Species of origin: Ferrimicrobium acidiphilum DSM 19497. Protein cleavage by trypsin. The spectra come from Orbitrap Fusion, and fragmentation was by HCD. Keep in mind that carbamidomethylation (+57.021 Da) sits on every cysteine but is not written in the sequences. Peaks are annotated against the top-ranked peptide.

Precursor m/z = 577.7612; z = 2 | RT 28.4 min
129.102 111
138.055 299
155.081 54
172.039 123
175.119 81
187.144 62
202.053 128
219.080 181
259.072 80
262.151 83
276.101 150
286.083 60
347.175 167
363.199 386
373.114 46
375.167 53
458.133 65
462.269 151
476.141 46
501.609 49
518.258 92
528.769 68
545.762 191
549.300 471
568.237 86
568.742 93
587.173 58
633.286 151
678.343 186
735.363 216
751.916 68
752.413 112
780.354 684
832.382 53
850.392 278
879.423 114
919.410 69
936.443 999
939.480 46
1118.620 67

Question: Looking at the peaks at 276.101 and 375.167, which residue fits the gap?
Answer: A residue mass of 99.068, that of valine (V), matches the observed gap of 99.066.

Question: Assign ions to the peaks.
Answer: 155.081 b2-CH4SO+; 175.119 y1+; 219.080 b2+; 276.101 b3+; 347.175 a4+; 375.167 b4+; 518.258 y4+; 545.762 precursor-CH4SO++; 633.286 y5+; 780.354 y6+; 879.423 y7+; 919.410 y8-NH3+; 936.443 y8+

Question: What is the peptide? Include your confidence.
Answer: AM[+15.9949]GVFDDVER - 99%

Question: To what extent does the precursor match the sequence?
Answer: Theory gives m/z 577.7610; the error is then +0.4 ppm.

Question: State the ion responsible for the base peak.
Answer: m/z 936.443 corresponds to y8+, i.e. the last 8 residues (GVFDDVER), charge 1+.

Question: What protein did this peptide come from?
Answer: Hydroxyacylglutathione hydrolase (gloB3, A0A0D8FSA8), residues 205 to 214.

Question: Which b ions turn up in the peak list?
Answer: b2, b3 and b4.